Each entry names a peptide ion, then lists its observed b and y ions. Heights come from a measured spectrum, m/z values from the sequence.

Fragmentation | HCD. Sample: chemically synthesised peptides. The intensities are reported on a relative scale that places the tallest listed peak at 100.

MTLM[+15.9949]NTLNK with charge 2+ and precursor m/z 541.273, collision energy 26
147.113 : 17 y1
233.095 : 51 b2
261.156 : 32 y2
346.180 : 6 b3
368.687 : 2 y6++
374.240 : 10 y3
425.229 : 59 y7++
475.287 : 9 y4
475.752 : 28 y8++
493.215 : 8 b4
589.330 : 37 y5
607.258 : 1 b5
708.305 : 4 b6
736.366 : 66 y6
849.450 : 100 y7
935.432 : 4 b8
950.498 : 56 y8

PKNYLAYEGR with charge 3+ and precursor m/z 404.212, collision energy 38
175.119 : 59 y1
181.095 : 7 y3++
226.155 : 26 b2
232.140 : 100 y2
252.134 : 4 b4++
340.198 : 23 b3
361.183 : 74 y3
503.261 : 10 b4
524.246 : 94 y4
595.283 : 91 y5

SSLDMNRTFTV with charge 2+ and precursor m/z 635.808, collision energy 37
118.086 : 16 y1
175.071 : 36 b2
219.134 : 39 y2
288.155 : 4 b3
403.182 : 11 b4
623.351 : 10 y5
737.394 : 30 y6
804.367 : 15 b7
868.435 : 72 y7
905.415 : 14 b8
983.461 : 100 y8
1052.483 : 7 b9
1096.546 : 26 y9
1183.578 : 4 y10

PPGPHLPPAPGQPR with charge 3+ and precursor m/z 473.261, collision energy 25
195.113 : 1 b2
243.627 : 4 b5++
272.172 : 1 y2
277.656 : 24 y5++
300.169 : 16 b6++
348.695 : 27 b7++
361.701 : 4 y7++
397.221 : 6 b8++
410.227 : 100 y8++
432.740 : 15 b9++
457.252 : 4 y4
486.246 : 11 b5
554.305 : 41 y5
599.330 : 47 b6
625.342 : 8 y6
660.862 : 8 y13++
722.394 : 20 y7
819.447 : 13 y8
864.473 : 12 b9

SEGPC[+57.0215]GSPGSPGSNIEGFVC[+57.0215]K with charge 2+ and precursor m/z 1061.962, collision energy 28
147.113 : 3 y1
217.082 : 1 b2
274.103 : 2 b3
307.143 : 24 y2
406.212 : 13 y3
531.187 : 7 b5
553.280 : 4 y4
588.208 : 4 b6
610.302 : 17 y5
675.240 : 27 b7
724.846 : 7 y14++
739.344 : 15 y6
768.362 : 2 y15++
829.315 : 3 b9
852.428 : 5 y7
916.346 : 23 b10
925.414 : 26 y18++
953.925 : 44 y19++
966.471 : 6 y8
1018.446 : 1 y20++
1110.525 : 4 y10
1207.578 : 68 y11
1294.610 : 8 y12
1351.631 : 9 y13
1384.580 : 3 b15
1448.684 : 100 y14
1513.622 : 3 b16
1535.716 : 9 y15
1592.737 : 12 y16
1717.712 : 2 b18
1752.768 : 1 y17

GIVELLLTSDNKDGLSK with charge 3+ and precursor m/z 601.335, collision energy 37
147.113 : 36 y1
171.113 : 100 b2
234.145 : 47 y2
270.181 : 29 b3
347.229 : 6 y3
399.224 : 15 b4
404.250 : 61 y4
482.241 : 20 y9++
512.308 : 4 b5
519.277 : 79 y5
532.765 : 49 y10++
589.307 : 39 y11++
645.849 : 20 y12++
647.372 : 25 y6
702.391 : 15 y13++
761.415 : 39 y7
766.912 : 13 y14++
876.442 : 21 y8
963.474 : 64 y9
1064.522 : 96 y10
1177.606 : 49 y11
1290.690 : 11 y12

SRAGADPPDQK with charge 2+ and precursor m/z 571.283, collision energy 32
147.113 : 3 y1
244.140 : 1 b2
275.171 : 5 y2
279.635 : 1 b6++
315.178 : 1 b3
328.162 : 1 b7++
376.688 : 1 b8++
390.198 : 1 y3
434.201 : 1 b9++
443.236 : 1 b5
487.251 : 4 y4
498.231 : 1 b10++
558.263 : 100 b6
584.304 : 63 y5
655.316 : 4 b7
770.368 : 1 y7
867.396 : 9 b9
898.427 : 1 y9
995.454 : 2 b10